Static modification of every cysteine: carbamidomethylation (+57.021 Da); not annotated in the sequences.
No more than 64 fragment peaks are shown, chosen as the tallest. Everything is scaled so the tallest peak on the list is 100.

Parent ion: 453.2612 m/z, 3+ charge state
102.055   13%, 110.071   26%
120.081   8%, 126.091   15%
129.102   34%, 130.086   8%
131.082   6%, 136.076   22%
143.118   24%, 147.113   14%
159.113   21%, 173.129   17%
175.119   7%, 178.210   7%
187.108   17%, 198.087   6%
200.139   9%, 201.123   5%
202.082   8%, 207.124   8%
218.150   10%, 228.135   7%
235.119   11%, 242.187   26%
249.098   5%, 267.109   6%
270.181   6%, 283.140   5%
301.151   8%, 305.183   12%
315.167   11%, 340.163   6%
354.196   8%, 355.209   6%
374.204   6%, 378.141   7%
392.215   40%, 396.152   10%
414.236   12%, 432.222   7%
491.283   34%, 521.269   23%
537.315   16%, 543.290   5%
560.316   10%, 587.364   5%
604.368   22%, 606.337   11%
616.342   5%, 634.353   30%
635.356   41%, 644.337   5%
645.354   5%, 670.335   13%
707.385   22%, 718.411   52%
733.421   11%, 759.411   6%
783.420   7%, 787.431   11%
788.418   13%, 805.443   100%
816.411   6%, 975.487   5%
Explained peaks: y1 +K (147.11), y4 +KTN[Deamidated] (491.28), y5 +I (604.37), y6 +N (718.41), y9^2 +LEI (537.32), b10^2 (606.34), y1-H2O (129.10), y1-NH3 (130.09), imm. E (102.06)
First choice: [Acetyl]-NKLEINIKTN[Deamidated]K
Probability: 0.99
Mass error: +0.4 ppm | Bonds covered: 5 of 10 | Order taken from the database: N1-K2, L3-I5, K8-N10

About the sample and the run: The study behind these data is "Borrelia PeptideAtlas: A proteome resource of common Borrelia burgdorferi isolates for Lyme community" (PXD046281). organism=Borreliella burgdorferi. The sample: run type: fraction series; strain: B31-5A4; extract: total proteome, high pH reversed-phase fractionation; fraction: fraction 1.